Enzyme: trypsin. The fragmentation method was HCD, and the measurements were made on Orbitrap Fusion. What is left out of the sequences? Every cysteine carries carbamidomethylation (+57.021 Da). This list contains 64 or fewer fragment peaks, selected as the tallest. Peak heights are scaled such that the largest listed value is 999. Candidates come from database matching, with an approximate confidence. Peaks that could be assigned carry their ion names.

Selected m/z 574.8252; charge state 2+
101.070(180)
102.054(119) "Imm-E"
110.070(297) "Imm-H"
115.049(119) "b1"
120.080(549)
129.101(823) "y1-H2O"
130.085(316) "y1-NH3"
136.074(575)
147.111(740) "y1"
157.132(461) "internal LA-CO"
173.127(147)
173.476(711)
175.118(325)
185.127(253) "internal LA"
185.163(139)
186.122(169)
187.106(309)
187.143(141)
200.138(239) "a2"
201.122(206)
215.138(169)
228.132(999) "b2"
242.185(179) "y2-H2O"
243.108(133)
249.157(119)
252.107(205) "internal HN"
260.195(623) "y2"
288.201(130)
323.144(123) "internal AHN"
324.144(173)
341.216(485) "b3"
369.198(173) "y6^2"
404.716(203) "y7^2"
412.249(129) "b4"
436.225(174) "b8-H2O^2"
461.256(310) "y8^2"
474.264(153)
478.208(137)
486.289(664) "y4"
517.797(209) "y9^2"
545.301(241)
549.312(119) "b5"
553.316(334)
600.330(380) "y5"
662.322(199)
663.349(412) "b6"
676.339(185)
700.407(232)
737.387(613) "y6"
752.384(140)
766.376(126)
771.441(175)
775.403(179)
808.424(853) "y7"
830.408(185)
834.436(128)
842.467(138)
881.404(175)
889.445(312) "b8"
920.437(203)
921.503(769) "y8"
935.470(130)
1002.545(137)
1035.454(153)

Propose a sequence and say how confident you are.
[Carbamyl]-AILAHNPEIK (confidence 90%)

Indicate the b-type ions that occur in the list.
b1, b2, b3, b4, b5, b6 and b8.

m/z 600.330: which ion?
The peak at m/z 600.330 is the ion y5, which here means the last 5 residues (NPEIK), charge 1+.